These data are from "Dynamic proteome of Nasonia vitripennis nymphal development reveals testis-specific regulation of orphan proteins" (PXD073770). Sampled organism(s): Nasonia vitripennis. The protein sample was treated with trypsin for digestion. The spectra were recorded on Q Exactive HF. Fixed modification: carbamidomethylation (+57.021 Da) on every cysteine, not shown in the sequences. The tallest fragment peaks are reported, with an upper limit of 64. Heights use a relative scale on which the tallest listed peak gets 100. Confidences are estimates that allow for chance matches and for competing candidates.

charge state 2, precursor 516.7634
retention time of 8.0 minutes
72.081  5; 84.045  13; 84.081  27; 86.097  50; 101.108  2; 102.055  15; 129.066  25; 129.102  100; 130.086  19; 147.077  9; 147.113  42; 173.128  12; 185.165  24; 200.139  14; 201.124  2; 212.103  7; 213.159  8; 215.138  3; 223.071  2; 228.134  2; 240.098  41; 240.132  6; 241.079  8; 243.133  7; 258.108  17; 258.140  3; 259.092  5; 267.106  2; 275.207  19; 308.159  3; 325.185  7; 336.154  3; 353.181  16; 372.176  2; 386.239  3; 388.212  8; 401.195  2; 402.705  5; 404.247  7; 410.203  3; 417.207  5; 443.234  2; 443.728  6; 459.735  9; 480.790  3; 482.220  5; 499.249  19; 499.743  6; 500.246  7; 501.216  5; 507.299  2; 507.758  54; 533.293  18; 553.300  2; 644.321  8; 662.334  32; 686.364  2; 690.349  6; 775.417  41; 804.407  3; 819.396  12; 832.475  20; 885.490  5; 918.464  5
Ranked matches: {"EQLEEEKK": "99%"}
PTMs: none; Chemical formula: C43H73N11O18; Error: -1.2 ppm; Intensity explained: 70%; Bonds covered: 6 of 7; Neutral mass: 1031.512 Da; Order taken from the database: E1-Q2
What each peak is:
imm E-H2O	84.045
imm K-NH3	84.081
imm L/I	86.097
imm K	101.108
a1	102.055
y1-H2O	129.102
y1-NH3	130.086
y1	147.113
internal LE-CO	215.138
b2-H2O	240.098
b2-NH3	241.079
internal LE	243.133
b2	258.108
internal EE	259.092
y2	275.207
b3-H2O	353.181
internal LEE	372.176
y3-H2O	386.239
y6 2+	388.212
y3	404.247
y7-H2O 2+	443.234
y7-NH3 2+	443.728
b4-H2O	482.220
internal LEEE	501.216
prec-H2O 2+	507.758
y4	533.293
y5-H2O	644.321
y5	662.334
y6	775.417